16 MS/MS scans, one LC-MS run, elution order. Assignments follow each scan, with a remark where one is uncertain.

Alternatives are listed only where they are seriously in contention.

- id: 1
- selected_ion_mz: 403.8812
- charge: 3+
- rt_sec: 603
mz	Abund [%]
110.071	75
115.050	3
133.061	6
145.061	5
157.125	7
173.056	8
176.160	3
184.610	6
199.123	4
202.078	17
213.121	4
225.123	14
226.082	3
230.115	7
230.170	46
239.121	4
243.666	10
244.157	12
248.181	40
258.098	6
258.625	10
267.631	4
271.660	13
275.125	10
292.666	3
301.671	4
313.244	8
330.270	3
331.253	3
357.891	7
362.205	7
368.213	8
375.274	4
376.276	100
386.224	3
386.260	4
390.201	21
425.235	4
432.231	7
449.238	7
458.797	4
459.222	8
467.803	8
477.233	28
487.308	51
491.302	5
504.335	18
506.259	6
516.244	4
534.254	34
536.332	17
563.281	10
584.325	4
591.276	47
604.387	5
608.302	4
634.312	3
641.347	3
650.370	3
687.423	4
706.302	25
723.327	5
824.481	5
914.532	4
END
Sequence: (+229.16)-C(+57.02)SGGDQK(+229.16) [0.99]
Calculated mass: 1208.6225 Da
Termini: one end was not made by the enzyme
Order not shown by the fragments: none
Fragment ions: 376.276 = y1 | 487.308 = y2-17 | 591.276 = b4 | 230.170 = tag ion | 534.254 = b3 | 477.233 = b2 | 706.302 = b5 | 390.201 = b1 | 504.335 = y2 | 244.157 = y2-17^2 | 563.281 = a4 | 173.056 = GD internal | 459.222 = b2-18 | 362.205 = a1 | 449.238 = a2 | 506.259 = a3 | 145.061 = SG internal | 301.671 = y3-17^2 | 516.244 = b3-18 | 115.050 = GG internal

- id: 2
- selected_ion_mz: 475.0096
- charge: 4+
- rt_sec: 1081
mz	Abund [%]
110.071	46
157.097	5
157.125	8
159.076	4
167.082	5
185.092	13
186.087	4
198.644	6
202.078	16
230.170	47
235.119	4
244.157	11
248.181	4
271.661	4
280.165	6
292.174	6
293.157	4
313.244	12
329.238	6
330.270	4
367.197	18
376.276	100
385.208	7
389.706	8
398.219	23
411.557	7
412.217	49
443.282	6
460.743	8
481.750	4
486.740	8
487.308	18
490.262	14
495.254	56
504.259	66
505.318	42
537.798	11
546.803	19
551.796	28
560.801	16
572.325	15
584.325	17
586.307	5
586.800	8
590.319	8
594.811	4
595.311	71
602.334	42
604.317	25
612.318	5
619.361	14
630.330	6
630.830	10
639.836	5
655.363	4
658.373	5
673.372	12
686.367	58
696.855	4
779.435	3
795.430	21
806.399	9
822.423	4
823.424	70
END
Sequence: (+229.16)-VNENHPSLSANEK(+229.16) [0.99]
Calculated mass: 1896.0107 Da
Termini: one end was not made by the enzyme
Order not shown by the fragments: none
Fragment ions: 376.276 = y1 | 595.311 = b9-18^2 | 823.424 = b5 | 504.259 = b7^2 | 686.367 = b4 | 495.254 = b7-18^2 | 412.217 = b5^2 | 230.170 = tag ion | 110.071 = imm. H | 505.318 = y2 | 602.334 = y3-17 | 551.796 = b8-18^2 | 604.317 = b9^2 | 795.430 = a5 | 487.308 = y2-18 | 560.801 = b8^2 | 572.325 = b3 | 619.361 = y3 | 185.092 = PS internal | 673.372 = y4-17 | 537.798 = y8^2 | 244.157 = y2-18^2 | 630.830 = b10-18^2 | 806.399 = b5-17 | 460.743 = b6^2 | 385.208 = PSLS internal | 443.282 = b2 | 329.238 = b1 | 157.097 = PS-28 internal | 639.836 = b10^2 | 167.082 = PS-18 internal | 658.373 = a4 | 235.119 = HP internal | 696.855 = b11^2 | 186.087 = AN internal | 159.076 = SA internal

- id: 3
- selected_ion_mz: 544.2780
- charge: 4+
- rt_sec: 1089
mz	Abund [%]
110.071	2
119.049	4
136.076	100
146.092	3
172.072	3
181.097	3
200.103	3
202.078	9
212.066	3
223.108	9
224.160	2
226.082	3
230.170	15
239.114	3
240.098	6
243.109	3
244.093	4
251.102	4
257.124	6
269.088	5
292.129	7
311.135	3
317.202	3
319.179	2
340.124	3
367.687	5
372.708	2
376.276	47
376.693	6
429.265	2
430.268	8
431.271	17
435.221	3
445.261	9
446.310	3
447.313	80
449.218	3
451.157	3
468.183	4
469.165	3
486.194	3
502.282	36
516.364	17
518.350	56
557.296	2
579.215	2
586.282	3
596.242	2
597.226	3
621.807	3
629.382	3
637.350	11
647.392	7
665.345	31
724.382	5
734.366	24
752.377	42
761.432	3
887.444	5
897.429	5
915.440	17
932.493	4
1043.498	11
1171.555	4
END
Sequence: (+229.16)-SQGYSYQQAGNNEAAK(+229.16) [0.99]
Calculated mass: 2173.0806 Da
Termini: one end was not made by the enzyme
Order not shown by the fragments: G10-N11
Fragment ions: 136.076 = imm. Y | 447.313 = y2 | 518.350 = y3 | 376.276 = y1 | 752.377 = b5 | 502.282 = b3 | 665.345 = b4 | 734.366 = b5-18 | 915.440 = b6 | 230.170 = tag ion | 1043.498 = b7 | 637.350 = a4 | 445.261 = b2 | 223.108 = YS-28 internal | 647.392 = y4 | 292.129 = YQ internal | 257.124 = QQ internal | 724.382 = a5 | 897.429 = b6-18 | 887.444 = a6 | 1171.555 = b8 | 251.102 = YS internal | 932.493 = y7 | 244.093 = NE internal | 629.382 = y4-18 | 226.082 = NE-18 internal | 317.202 = b1 | 172.072 = GN internal | 761.432 = y5 | 200.103 = QA internal | 243.109 = AGN internal | 557.296 = y9-18^2 | 224.160 = y2^2 | 372.708 = y5-17^2

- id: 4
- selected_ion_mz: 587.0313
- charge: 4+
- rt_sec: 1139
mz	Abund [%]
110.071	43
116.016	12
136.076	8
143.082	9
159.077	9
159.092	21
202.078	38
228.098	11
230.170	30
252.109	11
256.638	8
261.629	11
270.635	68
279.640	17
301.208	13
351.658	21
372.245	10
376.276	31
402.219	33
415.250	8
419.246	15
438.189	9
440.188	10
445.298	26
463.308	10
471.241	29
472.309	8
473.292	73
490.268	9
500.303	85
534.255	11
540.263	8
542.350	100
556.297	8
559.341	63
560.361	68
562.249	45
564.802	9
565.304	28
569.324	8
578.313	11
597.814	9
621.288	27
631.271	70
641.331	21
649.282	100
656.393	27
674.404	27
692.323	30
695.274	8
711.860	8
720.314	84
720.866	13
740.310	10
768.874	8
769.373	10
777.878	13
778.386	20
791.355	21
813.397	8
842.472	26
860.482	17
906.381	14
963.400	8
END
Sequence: (+229.16)-GDC(+57.02)SAADGTST(-18.01)GGHWNPSK(+229.16) [0.75] or (+229.16)-GDC(+57.02)SAADGTS(-18.01)TGGHWNPSK(+229.16) [0.05]
Fragment ions, taking the likeliest candidate: 649.282 = b4 | 542.350 = y3-18 | 720.314 = b5 | 631.271 = b4-18 | 560.361 = y3 | 562.249 = b3 | 110.071 = imm. H | 402.219 = b2 | 376.276 = y1 | 692.323 = a5 | 230.170 = tag ion | 656.393 = y4-18 | 621.288 = a4 | 674.404 = y4 | 445.298 = y2-18 | 842.472 = y5-18 | 791.355 = b6 | 641.331 = y10^2 | 159.092 = imm. W | 778.386 = y13^2 isotope | 860.482 = y5 | 906.381 = b7 | 777.878 = y13^2 | 534.255 = a3 | 228.098 = ST(-18.01)G internal | 252.109 = GGH internal | 463.308 = y2 | 769.373 = y13-17^2 | 159.077 = SA internal | 597.814 = y9^2 | 490.268 = y6-18^2 | 438.189 = HWN internal | 143.082 = AA internal | 768.874 = y13-18^2 | 963.400 = b8 | 556.297 = y8^2 | 813.397 = y14^2

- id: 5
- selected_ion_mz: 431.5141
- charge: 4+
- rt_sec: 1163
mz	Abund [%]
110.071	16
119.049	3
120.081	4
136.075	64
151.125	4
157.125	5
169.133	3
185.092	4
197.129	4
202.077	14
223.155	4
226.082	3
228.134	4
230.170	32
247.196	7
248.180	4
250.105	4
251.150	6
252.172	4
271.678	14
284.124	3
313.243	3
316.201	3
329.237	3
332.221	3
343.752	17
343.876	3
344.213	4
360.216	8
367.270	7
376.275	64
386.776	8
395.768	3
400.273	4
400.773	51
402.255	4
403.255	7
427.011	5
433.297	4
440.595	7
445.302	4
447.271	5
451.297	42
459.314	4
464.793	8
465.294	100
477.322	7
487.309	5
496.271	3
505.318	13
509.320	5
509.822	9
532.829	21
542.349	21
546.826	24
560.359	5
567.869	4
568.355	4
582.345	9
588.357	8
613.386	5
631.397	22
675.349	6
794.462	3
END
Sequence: (+229.16)-VK(+229.16)NEYAT(-18.01)TK(+229.16) [0.85]
Calculated mass: 1722.0285 Da
Protein: Uracil-DNA glycosylase (ung, A0AAD0YVL8)
Location: 23-31
Order not shown by the fragments: none
Fragment ions: 465.294 = b4^2 | 136.075 = imm. Y | 376.275 = y1 | 400.773 = b3^2 | 230.170 = tag ion | 546.826 = b5^2 | 631.397 = y4 | 542.349 = y3-18 | 343.752 = b2^2 | 271.678 = y3-18^2 | 582.345 = b6^2 | 477.322 = y2 | 560.359 = y3 | 427.011 = precursor-18^4 | 613.386 = y4-18 | 185.092 = T(-18.01)T internal | 459.314 = y2-18 | 329.237 = b1 | 316.201 = y4^2 | 794.462 = y5

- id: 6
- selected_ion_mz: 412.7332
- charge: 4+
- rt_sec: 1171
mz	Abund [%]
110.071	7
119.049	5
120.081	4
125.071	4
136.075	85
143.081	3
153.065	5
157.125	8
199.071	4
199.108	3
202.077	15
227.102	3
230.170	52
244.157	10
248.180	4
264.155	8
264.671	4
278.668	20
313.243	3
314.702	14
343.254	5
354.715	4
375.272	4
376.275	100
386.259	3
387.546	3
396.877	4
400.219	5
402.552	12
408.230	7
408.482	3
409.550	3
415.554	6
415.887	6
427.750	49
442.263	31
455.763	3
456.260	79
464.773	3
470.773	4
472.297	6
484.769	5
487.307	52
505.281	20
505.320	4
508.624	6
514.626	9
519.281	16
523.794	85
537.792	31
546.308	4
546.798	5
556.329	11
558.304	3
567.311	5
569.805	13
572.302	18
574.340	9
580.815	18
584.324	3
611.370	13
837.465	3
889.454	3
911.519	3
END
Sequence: (+229.16)-LERPEGYS(-18.01)EK(+229.16) [0.70] or (+229.16)-LERPEGYSE(-18.01)K(+229.16) [0.20]
Protein: dTDP-glucose 4,6-dehydratase (rfbB, A0A411DR57)
Location: 281-290
Fragment ions, taking the likeliest candidate: 376.275 = y1 | 136.075 = imm. Y | 456.260 = b6^2 | 230.170 = tag ion | 487.307 = y2-18 | 427.750 = b5^2 | 537.792 = b7^2 | 278.668 = y3-18^2 | 572.302 = b8^2 | 314.702 = b3^2 | 611.370 = b3-17 | 556.329 = y3-18 | 244.157 = y2-18^2 | 574.340 = y3 | 408.230 = precursor-18^4 | 472.297 = b2 | 343.254 = b1 | 505.320 = y2 | 354.715 = b4-17^2 | 199.071 = S(-18.01)E internal | 227.102 = PE internal | 199.108 = PE-28 internal | 911.519 = b6 | 837.465 = b5-17 | 408.482 = precursor-18^4 isotope

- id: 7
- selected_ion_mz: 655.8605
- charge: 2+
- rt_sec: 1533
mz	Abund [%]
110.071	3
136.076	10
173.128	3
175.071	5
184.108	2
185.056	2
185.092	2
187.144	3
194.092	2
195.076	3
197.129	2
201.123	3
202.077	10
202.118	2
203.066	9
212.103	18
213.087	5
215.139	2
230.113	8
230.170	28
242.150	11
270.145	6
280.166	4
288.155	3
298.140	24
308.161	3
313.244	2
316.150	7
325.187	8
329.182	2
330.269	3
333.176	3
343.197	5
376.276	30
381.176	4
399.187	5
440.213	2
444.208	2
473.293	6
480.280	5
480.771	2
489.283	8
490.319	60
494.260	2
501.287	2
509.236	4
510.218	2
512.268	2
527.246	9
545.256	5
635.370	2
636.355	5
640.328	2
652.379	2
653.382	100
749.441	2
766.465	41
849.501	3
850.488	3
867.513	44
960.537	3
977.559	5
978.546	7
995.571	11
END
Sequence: DSIQTLYNK(+229.16) [0.99]
Calculated mass: 1309.7081 Da
Order not shown by the fragments: D1-S2
Fragment ions: 653.382 = y3 | 490.319 = y2 | 867.513 = y5 | 766.465 = y4 | 376.276 = y1 | 230.170 = tag ion | 298.140 = b3-18 | 212.103 = QT-18 internal | 242.150 = IQ internal | 995.571 = y6 | 136.076 = imm. Y | 527.246 = b5-18 | 203.066 = b2 | 230.113 = QT internal | 325.187 = IQT-18 internal | 489.283 = y6-18^2 | 316.150 = b3 | 978.546 = y6-17 | 473.293 = y2-17 | 636.355 = y3-17 | 545.256 = b5 | 977.559 = y6-18 | 175.071 = a2 | 343.197 = IQT internal | 849.501 = y5-18 | 187.144 = TL-28 internal | 173.128 = SI-28 internal | 288.155 = a3 | 850.488 = y5-17 | 201.123 = SI internal | 185.056 = b2-18 | 444.208 = b4 | 202.118 = QT-28 internal | 749.441 = y4-17 | 197.129 = TL-18 internal | 329.182 = SIQ internal | 640.328 = b6-18 | 215.139 = TL internal | 635.370 = y3-18

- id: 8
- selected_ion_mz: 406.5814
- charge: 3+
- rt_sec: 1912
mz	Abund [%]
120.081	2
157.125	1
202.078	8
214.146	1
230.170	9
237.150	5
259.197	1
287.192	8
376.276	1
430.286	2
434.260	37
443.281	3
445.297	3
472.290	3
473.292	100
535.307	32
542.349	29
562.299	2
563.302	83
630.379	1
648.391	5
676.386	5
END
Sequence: (+229.16)-GFELPS(-18.01)K(+229.16) [0.90]
Calculated mass: 1216.7222 Da
Protein: Aconitate hydratase A (EU348_13135, A0A411DNX2)
Location: 504-510
Order not shown by the fragments: none
Fragment ions: 563.302 = b3 | 434.260 = b2 | 535.307 = a3 | 542.349 = y3 | 230.170 = tag ion | 287.192 = b1 | 676.386 = b4 | 648.391 = a4 | 445.297 = y2 | 120.081 = imm. F | 376.276 = y1 | 259.197 = a1 | 214.146 = y2-18^2

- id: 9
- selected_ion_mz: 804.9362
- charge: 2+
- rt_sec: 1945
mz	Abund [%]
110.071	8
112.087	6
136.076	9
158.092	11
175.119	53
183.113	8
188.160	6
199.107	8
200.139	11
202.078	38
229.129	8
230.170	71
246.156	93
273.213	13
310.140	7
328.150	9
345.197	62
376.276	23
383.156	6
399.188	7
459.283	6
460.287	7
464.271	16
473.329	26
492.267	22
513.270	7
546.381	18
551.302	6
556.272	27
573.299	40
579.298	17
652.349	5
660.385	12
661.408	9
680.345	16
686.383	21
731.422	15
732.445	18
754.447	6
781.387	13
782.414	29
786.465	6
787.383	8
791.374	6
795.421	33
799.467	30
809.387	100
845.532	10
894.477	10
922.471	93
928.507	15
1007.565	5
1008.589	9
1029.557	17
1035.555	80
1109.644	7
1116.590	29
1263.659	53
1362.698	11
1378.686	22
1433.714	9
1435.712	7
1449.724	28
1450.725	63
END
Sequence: (+229.16)-DFSTEILPTEAR with an M+1 precursor [0.90]
Calculated mass: 1606.8405 Da
Protein: Alpha-mannosidase (EU348_04795, A0A411DJM3)
Location: 889-900
Order not shown by the fragments: P8-E10
Fragment ions: 809.387 = b5 | 922.471 = b6 | 246.156 = y2 | 1035.555 = b7 | 230.170 = tag ion | 345.197 = b1 | 175.119 = y1 | 1263.659 = y11 | 573.299 = y5 | 795.421 = precursor-18^2 | 799.467 = y7 | 1116.590 = y10 | 556.272 = y5-17 | 492.267 = b2 | 686.383 = y6 | 1029.557 = y9 | 579.298 = b3 | 680.345 = b4 | 464.271 = a2 | 928.507 = y8 | 781.387 = a5 | 158.092 = y1-17 | 1362.698 = b10 | 894.477 = a6 | 328.150 = PTE internal | 229.129 = y2-17 | 199.107 = PT internal | 399.188 = PTEA internal | 310.140 = PTE-18 internal | 791.374 = b5-18 | 112.087 = imm. R-17 | 551.302 = a3 | 652.349 = a4 | 1007.565 = a7

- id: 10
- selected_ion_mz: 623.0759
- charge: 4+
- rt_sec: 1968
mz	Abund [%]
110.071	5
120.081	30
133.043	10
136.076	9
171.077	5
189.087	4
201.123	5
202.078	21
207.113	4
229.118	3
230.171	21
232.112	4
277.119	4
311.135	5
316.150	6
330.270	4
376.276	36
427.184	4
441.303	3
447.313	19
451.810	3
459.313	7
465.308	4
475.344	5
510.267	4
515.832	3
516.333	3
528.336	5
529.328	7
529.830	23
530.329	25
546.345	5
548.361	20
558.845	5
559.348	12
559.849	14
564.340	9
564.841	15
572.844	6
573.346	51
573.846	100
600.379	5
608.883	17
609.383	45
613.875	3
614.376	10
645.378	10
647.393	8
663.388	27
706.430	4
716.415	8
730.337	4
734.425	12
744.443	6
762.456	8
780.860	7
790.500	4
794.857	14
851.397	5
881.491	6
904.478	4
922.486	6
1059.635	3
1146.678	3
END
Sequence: K(+229.16)TSTSFEESLDLC(+57.02)VDTAK(+229.16) [0.75] or (+229.16)-KTSTSFEESLDLC(+57.02)VDTAK(+229.16) [0.20]
Protein: Ribosome-associated translation inhibitor RaiA (EG352_12395, A0A1Z3W4Y5)
Location: 69-86
Fragment ions, taking the likeliest candidate: 376.276 = y1 | 120.081 = imm. F | 663.388 = y4 | 230.171 = tag ion | 548.361 = y3 | 447.313 = y2 | 734.425 = b5 | 645.378 = y4-18 | 133.043 = imm. C(cam) | 762.456 = y5 | 716.415 = b5-18 | 647.393 = b4 | 459.313 = b2 | 881.491 = b6 | 316.150 = SLD internal | 744.443 = y5-18 | 922.486 = y6 | 546.345 = b3 | 528.336 = b3-18 | 904.478 = y6-18 | 706.430 = a5 | 330.270 = a1 | 441.303 = b2-18

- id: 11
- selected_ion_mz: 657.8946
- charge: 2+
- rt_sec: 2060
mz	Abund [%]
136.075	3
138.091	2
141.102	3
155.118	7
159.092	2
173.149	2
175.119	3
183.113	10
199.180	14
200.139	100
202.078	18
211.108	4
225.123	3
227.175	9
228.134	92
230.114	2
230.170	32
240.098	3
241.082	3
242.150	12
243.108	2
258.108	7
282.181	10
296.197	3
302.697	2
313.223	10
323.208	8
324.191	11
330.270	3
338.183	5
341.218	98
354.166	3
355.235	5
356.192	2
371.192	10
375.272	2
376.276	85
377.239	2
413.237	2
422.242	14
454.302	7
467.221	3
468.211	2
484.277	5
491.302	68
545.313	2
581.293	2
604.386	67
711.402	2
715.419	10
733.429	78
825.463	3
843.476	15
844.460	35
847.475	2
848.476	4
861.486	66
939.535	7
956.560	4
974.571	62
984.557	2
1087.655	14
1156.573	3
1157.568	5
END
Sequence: NLLLQEIDK(+229.16) [0.99]
Calculated mass: 1313.7758 Da
Order not shown by the fragments: N1-L2
Fragment ions: 200.139 = a2 | 341.218 = b3 | 228.134 = b2 | 376.276 = y1 | 733.429 = y4 | 491.302 = y2 | 604.386 = y3 | 861.486 = y5 | 974.571 = y6 | 844.460 = y5-17 | 230.170 = tag ion | 843.476 = y5-18 | 1087.655 = y7 | 422.242 = y5-18^2 | 199.180 = LL-28 internal | 242.150 = LQ internal | 324.191 = b3-17 | 715.419 = y4-18 | 313.223 = a3 | 371.192 = LQE internal | 227.175 = LL internal | 323.208 = b3-18 | 258.108 = QE internal | 454.302 = b4 | 355.235 = LLQ internal | 484.277 = LLQE internal | 211.108 = b2-17 | 956.560 = y6-18 | 240.098 = QE-18 internal | 230.114 = QE-28 internal | 711.402 = b6

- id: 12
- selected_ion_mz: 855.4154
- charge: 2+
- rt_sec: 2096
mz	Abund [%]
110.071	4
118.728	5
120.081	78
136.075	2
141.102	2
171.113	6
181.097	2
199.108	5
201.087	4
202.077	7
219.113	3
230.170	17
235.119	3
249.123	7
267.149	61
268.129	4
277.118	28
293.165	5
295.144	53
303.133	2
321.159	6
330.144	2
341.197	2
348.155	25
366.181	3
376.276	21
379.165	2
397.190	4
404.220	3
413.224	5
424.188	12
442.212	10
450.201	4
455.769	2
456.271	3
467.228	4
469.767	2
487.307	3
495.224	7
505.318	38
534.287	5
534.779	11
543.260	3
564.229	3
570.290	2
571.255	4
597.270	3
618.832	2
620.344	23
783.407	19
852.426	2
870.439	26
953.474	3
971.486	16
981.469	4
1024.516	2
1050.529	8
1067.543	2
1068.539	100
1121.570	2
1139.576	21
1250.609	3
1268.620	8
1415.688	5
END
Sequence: FFFEAPTSYDEK(+229.16) [0.99]
Calculated mass: 1708.8187 Da
Order not shown by the fragments: none
Fragment ions: 1068.539 = y7 | 120.081 = imm. F | 267.149 = a2 | 295.144 = b2 | 505.318 = y2 | 277.118 = FE internal | 870.439 = y5 | 348.155 = FEA internal | 620.344 = y3 | 376.276 = y1 | 1139.576 = y8 | 783.407 = y4 | 230.170 = tag ion | 971.486 = y6 | 424.188 = FFE internal | 534.779 = y7^2 | 442.212 = b3 | 1268.620 = y9 | 1050.529 = y7-18 | 249.123 = FE-28 internal | 495.224 = FFEA internal | 171.113 = PT-28 internal | 199.108 = PT internal | 1415.688 = y10 | 201.087 = EA internal | 571.255 = b4 | 487.307 = y2-18 | 1250.609 = y9-18 | 564.229 = PTSYD internal | 543.260 = a4 | 953.474 = y6-18 | 330.144 = FEA-18 internal | 136.075 = imm. Y | 181.097 = PT-18 internal | 570.290 = y8^2 | 852.426 = y5-18 | 1121.570 = y8-18

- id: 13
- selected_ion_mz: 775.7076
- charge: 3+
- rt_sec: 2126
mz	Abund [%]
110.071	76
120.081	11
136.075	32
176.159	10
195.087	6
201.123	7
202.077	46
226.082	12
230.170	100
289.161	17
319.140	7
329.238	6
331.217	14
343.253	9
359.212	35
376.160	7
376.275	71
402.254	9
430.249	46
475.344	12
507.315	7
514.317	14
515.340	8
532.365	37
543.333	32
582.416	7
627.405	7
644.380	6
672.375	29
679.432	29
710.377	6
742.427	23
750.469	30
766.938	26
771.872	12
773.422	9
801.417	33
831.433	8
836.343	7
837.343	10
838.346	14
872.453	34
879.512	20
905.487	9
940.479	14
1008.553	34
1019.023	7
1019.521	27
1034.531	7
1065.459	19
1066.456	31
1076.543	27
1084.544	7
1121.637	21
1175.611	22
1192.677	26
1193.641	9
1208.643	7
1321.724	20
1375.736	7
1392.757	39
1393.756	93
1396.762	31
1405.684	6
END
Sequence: (+229.16)-VNAIDYEENQHFFIGHY [0.60] or (+229.16)-VNAIDYEENQHFFLGHY [0.30]
Fragment ions, taking the likeliest candidate: 230.170 = tag ion | 110.071 = imm. H | 136.075 = imm. Y | 742.427 = b5 | 514.317 = b3 | 771.872 = b11^2 | 120.081 = imm. F | 905.487 = b6 | 627.405 = b4 | 1034.531 = b7 | 376.160 = y3 | 319.140 = y2 | 1405.684 = b10 | 329.238 = b1

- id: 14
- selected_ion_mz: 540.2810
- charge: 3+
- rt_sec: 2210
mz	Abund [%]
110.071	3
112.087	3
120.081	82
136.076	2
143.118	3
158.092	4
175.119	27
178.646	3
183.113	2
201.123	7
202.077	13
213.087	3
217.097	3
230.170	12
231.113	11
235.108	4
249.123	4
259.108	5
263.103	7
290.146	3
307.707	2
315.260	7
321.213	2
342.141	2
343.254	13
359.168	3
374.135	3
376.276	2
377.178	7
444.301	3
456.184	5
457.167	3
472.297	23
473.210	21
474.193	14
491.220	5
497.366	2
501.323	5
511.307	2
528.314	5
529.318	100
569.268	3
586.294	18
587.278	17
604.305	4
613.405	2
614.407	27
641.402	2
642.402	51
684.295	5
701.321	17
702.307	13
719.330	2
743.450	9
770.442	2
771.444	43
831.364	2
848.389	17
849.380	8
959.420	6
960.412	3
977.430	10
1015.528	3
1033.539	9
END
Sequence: no confident match

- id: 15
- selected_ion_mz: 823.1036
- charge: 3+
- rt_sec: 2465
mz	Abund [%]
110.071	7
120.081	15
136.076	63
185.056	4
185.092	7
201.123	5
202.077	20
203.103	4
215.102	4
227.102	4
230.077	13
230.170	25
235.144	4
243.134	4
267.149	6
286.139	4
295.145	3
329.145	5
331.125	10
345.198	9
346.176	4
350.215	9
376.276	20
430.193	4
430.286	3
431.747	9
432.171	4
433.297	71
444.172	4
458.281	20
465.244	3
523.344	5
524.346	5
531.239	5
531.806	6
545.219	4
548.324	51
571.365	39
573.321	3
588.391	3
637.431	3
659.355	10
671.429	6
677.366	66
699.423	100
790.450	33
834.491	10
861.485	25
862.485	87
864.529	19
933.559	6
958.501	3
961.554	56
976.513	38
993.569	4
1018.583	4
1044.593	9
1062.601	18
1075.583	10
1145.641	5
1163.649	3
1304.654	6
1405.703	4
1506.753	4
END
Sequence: (+229.16)-DLLQYVTTN(+0.98)NVDALEN(+0.98)GK(+229.16) [0.55] or (+229.16)-DLLQYVTTNN(+0.98)VDALEN(+0.98)GK(+229.16) [0.45]
Protein: Aminomethyltransferase (gcvT, A0A411DM20)
Location: 63-80
Fragment ions, taking the likeliest candidate: 699.423 = b4 | 862.485 = b5 | 433.297 = y2 | 677.366 = y4 | 136.076 = imm. Y | 961.554 = b6 | 548.324 = y3 | 571.365 = b3 | 976.513 = y7 | 790.450 = y5 | 230.170 = tag ion | 861.485 = y6 | 376.276 = y1 | 458.281 = b2 | 1062.601 = b7 | 230.077 = N(+0.98)N internal | 834.491 = a5 | 331.125 = TN(+0.98)N internal | 659.355 = y4-18 | 1075.583 = y8 | 345.198 = b1 | 1044.593 = b7-18 | 185.092 = TT-18 internal | 1304.654 = y10 | 671.429 = a4 | 933.559 = a6 | 329.145 = N(+0.98)NV internal | 1145.641 = b8-18 | 201.123 = VT internal | 286.139 = VDA internal | 203.103 = TT internal | 432.171 = TTN(+0.98)N internal | 243.134 = LE internal | 444.172 = N(+0.98)NVD internal | 215.102 = VD internal | 1506.753 = y12 | 430.193 = TN(+0.98)NV internal | 1405.703 = y11 | 430.286 = a2 | 1163.649 = b8 | 958.501 = y7-18

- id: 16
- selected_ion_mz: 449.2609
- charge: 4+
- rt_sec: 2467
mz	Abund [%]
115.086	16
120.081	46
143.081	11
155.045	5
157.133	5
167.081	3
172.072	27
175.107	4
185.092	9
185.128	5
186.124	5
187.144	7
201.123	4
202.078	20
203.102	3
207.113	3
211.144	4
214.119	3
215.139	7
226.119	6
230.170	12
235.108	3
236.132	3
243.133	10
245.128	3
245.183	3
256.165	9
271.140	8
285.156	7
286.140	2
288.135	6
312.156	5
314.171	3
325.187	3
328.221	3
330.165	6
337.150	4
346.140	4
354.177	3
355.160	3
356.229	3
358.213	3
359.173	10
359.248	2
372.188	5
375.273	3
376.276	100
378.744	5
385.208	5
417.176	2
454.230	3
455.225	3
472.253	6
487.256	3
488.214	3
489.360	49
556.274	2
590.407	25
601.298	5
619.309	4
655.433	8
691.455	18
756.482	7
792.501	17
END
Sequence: AALESFIGNVTTTLK(+229.16) [0.99]
Calculated mass: 1793.0138 Da
Protein: HU family DNA-binding protein (EG352_10755, A0A1Z3W477)
Location: 23-37
Order not shown by the fragments: S5-F6, I7-V10
Fragment ions: 376.276 = y1 | 489.360 = y2 | 120.081 = imm. F | 172.072 = GN internal | 590.407 = y3 | 691.455 = y4 | 792.501 = y5 | 115.086 = a2 | 230.170 = tag ion | 143.081 = b2 | 243.133 = LE internal | 256.165 = b3 | 185.092 = TT-18 internal | 271.140 = GNV internal | 187.144 = TL-28 internal | 215.139 = TL internal | 285.156 = IGN internal | 330.165 = LES internal | 186.124 = NV-28 internal | 157.133 = AL-28 internal | 372.188 = GNVT internal | 601.298 = b6-18 | 185.128 = AL internal | 312.156 = LES-18 internal | 385.208 = b4 | 619.309 = b6 | 175.107 = TT-28 internal | 201.123 = VT internal | 235.108 = SF internal | 245.183 = y2^2 | 203.102 = TT internal | 214.119 = NV internal | 454.230 = b5-18 | 207.113 = SF-28 internal | 314.171 = ALE internal | 359.248 = y1-17

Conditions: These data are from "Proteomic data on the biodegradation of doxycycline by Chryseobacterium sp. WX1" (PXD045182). Species: Chryseobacterium sp. P567. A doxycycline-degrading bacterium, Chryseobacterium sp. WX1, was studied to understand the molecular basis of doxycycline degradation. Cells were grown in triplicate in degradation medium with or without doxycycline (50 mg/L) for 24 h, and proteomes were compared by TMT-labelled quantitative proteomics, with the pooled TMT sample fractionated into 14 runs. Sample details: strain: WX1; material: cells; time: 24 h; medium: doxycycline degradation medium. The protein sample was treated with trypsin for digestion. Instrument used: Orbitrap Exploris 480. Fragmentation used: HCD.